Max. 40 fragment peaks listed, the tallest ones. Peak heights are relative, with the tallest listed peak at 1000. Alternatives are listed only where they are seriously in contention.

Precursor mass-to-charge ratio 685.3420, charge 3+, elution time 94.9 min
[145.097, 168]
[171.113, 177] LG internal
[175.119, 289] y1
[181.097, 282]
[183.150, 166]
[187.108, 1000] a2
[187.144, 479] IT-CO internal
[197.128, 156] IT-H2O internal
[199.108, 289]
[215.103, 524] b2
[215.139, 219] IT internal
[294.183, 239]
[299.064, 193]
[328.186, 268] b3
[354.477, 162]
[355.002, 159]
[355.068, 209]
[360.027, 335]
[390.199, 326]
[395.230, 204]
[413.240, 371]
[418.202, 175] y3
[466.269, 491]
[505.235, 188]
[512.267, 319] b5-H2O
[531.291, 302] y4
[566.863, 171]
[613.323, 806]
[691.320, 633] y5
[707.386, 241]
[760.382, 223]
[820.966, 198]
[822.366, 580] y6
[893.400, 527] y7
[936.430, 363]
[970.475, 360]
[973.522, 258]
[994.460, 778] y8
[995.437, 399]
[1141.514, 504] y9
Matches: {"DVITTLGNVFTAMC(+57.02)LNER": "99%"}
Mods: carbamidomethylation on C14
Chemical formula: C87H144N24O29S2
Mass error: +3.4 ppm
Bonds covered: 10 of 17
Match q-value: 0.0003
Neutral mass: 2053.004 Da
Order not shown by the fragments: D1-V2, T4-V9, N16-E17

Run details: Enzymatic digestion was performed using trypsin. The spectra were recorded with HCD fragmentation.